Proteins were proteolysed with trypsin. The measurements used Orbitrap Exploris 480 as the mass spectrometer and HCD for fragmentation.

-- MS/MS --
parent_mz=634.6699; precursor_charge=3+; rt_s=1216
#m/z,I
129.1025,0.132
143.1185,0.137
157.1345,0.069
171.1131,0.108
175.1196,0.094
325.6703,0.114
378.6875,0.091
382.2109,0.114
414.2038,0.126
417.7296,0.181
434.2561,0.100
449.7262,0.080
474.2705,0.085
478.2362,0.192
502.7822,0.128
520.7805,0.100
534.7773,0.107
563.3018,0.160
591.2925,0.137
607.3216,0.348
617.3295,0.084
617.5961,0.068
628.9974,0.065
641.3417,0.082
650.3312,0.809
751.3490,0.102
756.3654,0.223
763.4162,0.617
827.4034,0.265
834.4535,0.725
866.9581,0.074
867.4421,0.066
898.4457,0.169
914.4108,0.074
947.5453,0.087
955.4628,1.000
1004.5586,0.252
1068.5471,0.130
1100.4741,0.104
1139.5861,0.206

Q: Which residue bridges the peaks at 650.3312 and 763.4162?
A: The residue mass of leucine or isoleucine (L/I) is 113.0841, which matches the gap of 113.0850.

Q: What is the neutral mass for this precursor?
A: The calculation (m/z − 1.00728) × 3 returns 1900.988 Da.

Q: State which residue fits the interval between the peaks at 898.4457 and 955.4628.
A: They sit 57.0171 apart, and that matches glycine (G) (residue mass 57.0215).

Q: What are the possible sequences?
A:
- INRAADDAAGLAISEKMR, probability 99%

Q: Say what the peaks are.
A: 143.1185 internal GL-CO; 171.1131 internal GL; 175.1196 y1; 325.6703 y5²⁺; 378.6875 b7²⁺; 382.2109 y6²⁺; 414.2038 b8²⁺; 417.7296 y7²⁺; 434.2561 y3; 449.7262 b9²⁺; 474.2705 y8²⁺; 478.2362 b10²⁺; 502.7822 y9²⁺; 534.7773 b11²⁺; 563.3018 y4; 628.9974 parent-NH3³⁺; 641.3417 b6; 650.3312 y5; 756.3654 b7; 763.4162 y6; 827.4034 b8; 834.4535 y7; 898.4457 b9; 947.5453 y8; 955.4628 b10; 1004.5586 y9; 1068.5471 b11; 1139.5861 b12

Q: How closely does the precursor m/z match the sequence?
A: The expected m/z is 634.6669, making the error +4.7 ppm.

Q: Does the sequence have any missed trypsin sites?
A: 2, located after R3 and K16.

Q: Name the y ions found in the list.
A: y1, y3, y4, y5, y6, y7, y8 and y9.